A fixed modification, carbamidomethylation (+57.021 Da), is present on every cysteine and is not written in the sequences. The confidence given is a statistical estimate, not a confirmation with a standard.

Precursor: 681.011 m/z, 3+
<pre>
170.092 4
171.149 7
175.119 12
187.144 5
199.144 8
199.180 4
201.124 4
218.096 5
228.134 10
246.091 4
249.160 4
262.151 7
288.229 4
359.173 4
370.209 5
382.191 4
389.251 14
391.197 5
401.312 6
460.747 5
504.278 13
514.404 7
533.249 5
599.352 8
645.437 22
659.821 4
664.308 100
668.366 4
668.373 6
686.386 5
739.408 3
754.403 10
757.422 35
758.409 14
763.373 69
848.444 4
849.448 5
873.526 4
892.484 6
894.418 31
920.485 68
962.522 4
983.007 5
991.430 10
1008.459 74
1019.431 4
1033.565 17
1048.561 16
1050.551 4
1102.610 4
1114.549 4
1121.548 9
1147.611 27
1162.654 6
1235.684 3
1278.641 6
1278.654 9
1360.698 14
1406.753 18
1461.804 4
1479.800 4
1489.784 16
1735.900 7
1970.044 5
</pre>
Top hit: KIGSNVSAYINMVCDTLR
Confidence: confident, 99%
Elemental formula: C86H145N25O28S2; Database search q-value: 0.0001; Protein match: Phragmoplastin DRP1C (DRP1C, Q8LF21); Location: 525-542; Precursor neutral mass: 2040.011 Da
Marked peaks: 175.119 [y1], 218.096 [NM-CO internal], 228.134 [IN internal], 246.091 [NM internal], 359.173 [INM internal], 370.209 [b8-H2O 2+], 382.191 [y6 2+], 389.251 [y3], 391.197 [YIN internal], 460.747 [b9 2+], 504.278 [y4], 599.352 [b6], 664.308 [y5], 668.373 [b7-H2O], 686.386 [b7], 739.408 [b8-H2O], 757.422 [b8], 763.373 [y6], 892.484 [a9], 894.418 [y7], 920.485 [b9], 991.430 [y8-NH3], 1008.459 [y8], 1033.565 [b10], 1121.548 [y9], 1147.611 [b11], 1278.654 [b12], 1360.698 [b13-NH3]

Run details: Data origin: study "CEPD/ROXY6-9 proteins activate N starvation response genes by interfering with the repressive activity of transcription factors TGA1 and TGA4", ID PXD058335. The specimen is from Arabidopsis thaliana. Sample details: strain: Col-0; material: root; treatment: biotin 150 µM, 1 h; extract: streptavidin pull-down of biotinylated proteins. Digestion of the proteins employed trypsin. Source instrument: Q Exactive HF. Fragment peaks have been charge-reduced to 1+ wherever their charge could be determined.